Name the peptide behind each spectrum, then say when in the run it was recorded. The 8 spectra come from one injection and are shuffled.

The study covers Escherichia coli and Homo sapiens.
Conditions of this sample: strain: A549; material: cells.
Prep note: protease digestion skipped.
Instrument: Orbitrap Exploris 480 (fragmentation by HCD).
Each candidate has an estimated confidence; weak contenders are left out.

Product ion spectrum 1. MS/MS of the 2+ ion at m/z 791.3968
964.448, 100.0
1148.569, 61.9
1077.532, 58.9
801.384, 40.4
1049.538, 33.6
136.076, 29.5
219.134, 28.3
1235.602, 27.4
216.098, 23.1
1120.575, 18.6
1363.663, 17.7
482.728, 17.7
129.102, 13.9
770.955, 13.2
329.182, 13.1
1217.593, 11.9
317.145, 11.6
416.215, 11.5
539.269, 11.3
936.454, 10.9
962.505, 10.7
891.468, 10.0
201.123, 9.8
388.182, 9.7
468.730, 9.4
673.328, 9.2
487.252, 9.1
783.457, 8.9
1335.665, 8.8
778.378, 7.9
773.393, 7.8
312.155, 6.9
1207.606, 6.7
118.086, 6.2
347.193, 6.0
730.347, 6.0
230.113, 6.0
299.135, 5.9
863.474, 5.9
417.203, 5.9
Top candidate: ADSRATAGAYIASQTV (prob. 99%)
Peaks accounted for: y1 at 118.086, Y immonium at 136.076, y2-H2O at 201.123, int(SQ) at 216.098, y2 at 219.134, int(QT) at 230.113, int(SQT-H2O) at 299.135, int(SQT) at 317.145, y3-H2O at 329.182, y3 at 347.193, int(ASQT) at 388.182, y4-H2O at 416.215, b10++ at 482.728, y5-H2O at 487.252, b11++ at 539.269, b7 at 673.328, b8 at 730.347, a9 at 773.393, b9 at 801.384, a10 at 936.454, b10 at 964.448, a11 at 1049.538, b11 at 1077.532, a12 at 1120.575, b12 at 1148.569, a13 at 1207.606, b13-H2O at 1217.593, b13 at 1235.602, a14 at 1335.665, b14 at 1363.663
Recorded at 43.3 min

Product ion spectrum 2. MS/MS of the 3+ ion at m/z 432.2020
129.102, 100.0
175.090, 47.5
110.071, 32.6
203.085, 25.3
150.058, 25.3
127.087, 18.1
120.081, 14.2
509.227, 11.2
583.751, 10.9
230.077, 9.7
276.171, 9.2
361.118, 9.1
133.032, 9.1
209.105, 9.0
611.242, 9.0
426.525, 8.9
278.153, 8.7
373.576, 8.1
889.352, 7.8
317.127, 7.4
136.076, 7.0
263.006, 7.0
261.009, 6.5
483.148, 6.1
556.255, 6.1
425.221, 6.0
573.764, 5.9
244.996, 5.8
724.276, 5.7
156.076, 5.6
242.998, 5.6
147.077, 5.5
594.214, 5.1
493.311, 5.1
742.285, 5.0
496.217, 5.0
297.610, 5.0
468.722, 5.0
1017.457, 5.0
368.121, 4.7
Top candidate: KDDHDKMFKM (prob. 99%)
Peaks accounted for: H immonium at 110.071, F immonium at 120.081, y1 at 150.058, y2 at 278.153, b5-NH3++ at 297.610, int(DDH) at 368.121, y3 at 425.221, p-NH3+++ at 426.525, y7++ at 468.722, int(DDHD) at 483.148, b4 at 496.217, b8++ at 509.227, y4 at 556.255, y9++ at 583.751, b5-NH3 at 594.214, b5 at 611.242, b8 at 1017.457
Recorded at 25.4 min

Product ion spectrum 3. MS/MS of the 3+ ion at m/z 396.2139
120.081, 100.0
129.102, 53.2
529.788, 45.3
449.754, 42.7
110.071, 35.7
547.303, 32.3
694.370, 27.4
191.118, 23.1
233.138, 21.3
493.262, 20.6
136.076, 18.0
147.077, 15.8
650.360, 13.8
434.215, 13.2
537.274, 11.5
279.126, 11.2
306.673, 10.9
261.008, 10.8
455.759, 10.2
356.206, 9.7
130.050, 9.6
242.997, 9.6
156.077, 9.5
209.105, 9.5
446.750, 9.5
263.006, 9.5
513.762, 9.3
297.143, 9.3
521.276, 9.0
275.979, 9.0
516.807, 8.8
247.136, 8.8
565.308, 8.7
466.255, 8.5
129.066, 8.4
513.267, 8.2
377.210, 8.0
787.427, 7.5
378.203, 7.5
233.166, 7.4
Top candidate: GAARHFLRMQ (prob. 99%)
Peaks accounted for: H immonium at 110.071, F immonium at 120.081, b2 at 129.066, y1-NH3 at 130.050, y1 at 147.077, b5++ at 247.136, b4 at 356.206, b7++ at 377.210, y3 at 434.215, b8-NH3++ at 446.750, b5 at 493.262, y8-NH3++ at 521.276, y8++ at 529.788, y4 at 547.303, y9++ at 565.308, y5 at 694.370
Recorded at 25.3 min

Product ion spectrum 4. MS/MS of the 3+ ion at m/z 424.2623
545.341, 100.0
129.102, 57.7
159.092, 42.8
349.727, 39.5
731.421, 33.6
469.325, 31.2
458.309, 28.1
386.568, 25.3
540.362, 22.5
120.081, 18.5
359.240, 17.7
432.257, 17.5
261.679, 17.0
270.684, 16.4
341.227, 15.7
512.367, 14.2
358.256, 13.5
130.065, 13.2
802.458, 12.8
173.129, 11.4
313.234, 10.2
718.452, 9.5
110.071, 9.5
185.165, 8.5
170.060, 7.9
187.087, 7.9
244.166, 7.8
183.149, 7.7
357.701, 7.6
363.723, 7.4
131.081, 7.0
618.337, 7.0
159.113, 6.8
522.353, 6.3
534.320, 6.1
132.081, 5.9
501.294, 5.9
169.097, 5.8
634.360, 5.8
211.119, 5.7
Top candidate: RALKAWSVARL (prob. 99%)
Peaks accounted for: W immonium at 159.092, b2-NH3 at 211.119, b5-H2O++ at 261.679, b5++ at 270.684, a3 at 313.234, b3 at 341.227, y6-NH3++ at 357.701, y3 at 359.240, b6++ at 363.723, y4 at 458.309, b4 at 469.325, a5 at 512.367, b5-H2O at 522.353, b5 at 540.362, y5 at 545.341, y6 at 731.421, y7 at 802.458
Recorded at 43.0 min

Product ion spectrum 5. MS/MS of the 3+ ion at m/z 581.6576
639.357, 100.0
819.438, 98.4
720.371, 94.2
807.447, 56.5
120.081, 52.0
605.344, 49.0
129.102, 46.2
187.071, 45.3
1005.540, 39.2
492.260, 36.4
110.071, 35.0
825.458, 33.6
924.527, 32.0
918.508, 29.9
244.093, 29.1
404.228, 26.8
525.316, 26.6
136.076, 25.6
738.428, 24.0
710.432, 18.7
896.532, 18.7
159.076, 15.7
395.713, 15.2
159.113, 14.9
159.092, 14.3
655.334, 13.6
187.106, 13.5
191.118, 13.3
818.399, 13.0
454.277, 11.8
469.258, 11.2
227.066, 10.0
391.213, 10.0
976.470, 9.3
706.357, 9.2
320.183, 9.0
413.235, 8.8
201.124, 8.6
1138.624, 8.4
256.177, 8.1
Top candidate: RVPTANVSVVDLTCRL (prob. 99%)
Peaks accounted for: b2-NH3++ at 120.081, int(VS-CO) at 159.113, int(VS) at 187.106, b2 at 256.177, b6++ at 320.183, y3 at 391.213, b8-H2O++ at 404.228, b8++ at 413.235, b4 at 454.277, y4 at 492.260, b5 at 525.316, y5 at 605.344, b6 at 639.357, a7 at 710.432, y6 at 720.371, b7 at 738.428, b8-H2O at 807.447, y7 at 819.438, b8 at 825.458, a9 at 896.532, y8 at 918.508, b9 at 924.527, y9 at 1005.540, b11 at 1138.624
Recorded at 68.7 min

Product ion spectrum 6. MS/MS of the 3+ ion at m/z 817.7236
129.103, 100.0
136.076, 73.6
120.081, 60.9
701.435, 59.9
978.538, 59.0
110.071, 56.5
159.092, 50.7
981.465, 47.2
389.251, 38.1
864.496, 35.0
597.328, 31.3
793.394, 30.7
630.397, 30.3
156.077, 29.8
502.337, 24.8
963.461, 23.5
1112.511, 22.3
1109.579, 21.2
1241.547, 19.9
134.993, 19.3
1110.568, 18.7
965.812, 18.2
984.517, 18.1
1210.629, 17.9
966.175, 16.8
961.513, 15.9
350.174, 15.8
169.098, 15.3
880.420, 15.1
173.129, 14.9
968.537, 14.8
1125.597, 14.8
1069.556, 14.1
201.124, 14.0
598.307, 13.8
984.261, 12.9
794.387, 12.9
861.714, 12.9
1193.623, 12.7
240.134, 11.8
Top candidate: SLRSAYDSTMETMNYAQIRTI (prob. 99%)
Peaks accounted for: Y immonium at 136.076, a2 at 173.129, b2 at 201.124, y3 at 389.251, y4 at 502.337, y5 at 630.397, y6 at 701.435, b7 at 793.394, y7 at 864.496, b8 at 880.420, y8-NH3 at 961.513, b9-H2O at 963.461, y8 at 978.538, b9 at 981.465, y9 at 1109.579, b10 at 1112.511, y10 at 1210.629, b11 at 1241.547
Recorded at 67.9 min

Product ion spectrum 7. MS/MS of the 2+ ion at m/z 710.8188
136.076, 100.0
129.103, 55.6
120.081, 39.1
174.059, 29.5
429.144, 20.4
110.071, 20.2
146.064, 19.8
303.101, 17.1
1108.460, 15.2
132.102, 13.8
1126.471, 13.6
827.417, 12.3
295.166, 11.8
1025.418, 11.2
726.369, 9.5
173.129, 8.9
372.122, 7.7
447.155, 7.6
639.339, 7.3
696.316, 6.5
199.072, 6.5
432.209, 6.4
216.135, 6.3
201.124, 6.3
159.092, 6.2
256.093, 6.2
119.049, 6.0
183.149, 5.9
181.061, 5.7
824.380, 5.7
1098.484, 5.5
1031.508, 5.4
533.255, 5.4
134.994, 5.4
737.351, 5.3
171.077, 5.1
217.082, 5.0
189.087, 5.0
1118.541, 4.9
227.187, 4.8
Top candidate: [Acetyl]-MESGFTSKDTYL (prob. 99%)
Peaks accounted for: F immonium at 120.081, y1 at 132.102, Y immonium at 136.076, a1 at 146.064, int(TS-H2O) at 171.077, b1 at 174.059, int(TS) at 189.087, int(ES-H2O) at 199.072, int(SK) at 216.135, int(ES) at 217.082, y2 at 295.166, b2 at 303.101, b3-H2O at 372.122, b4-H2O at 429.144, int(TSKD) at 432.209, b4 at 447.155, y5 at 639.339, y6 at 726.369, y7 at 827.417, b9 at 1025.418, y9 at 1031.508, a10 at 1098.484, b10-H2O at 1108.460, y10 at 1118.541, b10 at 1126.471
Recorded at 68.7 min

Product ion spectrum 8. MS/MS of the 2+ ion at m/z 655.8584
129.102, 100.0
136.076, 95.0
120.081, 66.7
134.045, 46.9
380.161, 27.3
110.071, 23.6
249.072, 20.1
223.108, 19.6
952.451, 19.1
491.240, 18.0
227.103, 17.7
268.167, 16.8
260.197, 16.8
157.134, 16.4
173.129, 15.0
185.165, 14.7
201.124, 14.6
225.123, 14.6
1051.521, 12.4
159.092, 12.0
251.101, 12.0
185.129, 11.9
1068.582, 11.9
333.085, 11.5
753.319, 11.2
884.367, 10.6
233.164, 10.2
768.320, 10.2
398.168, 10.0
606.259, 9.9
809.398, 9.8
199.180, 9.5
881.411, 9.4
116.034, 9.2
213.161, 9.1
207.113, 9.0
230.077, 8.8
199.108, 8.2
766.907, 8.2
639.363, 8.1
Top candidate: [Acetyl]-SLSDWHLAVKL (prob. 99%)
Peaks accounted for: H immonium at 110.071, W immonium at 159.092, b2-H2O at 225.123, y2 at 260.197, b6 at 768.320, b7 at 881.411, b8 at 952.451, b9 at 1051.521, y9 at 1068.582
Recorded at 83.6 min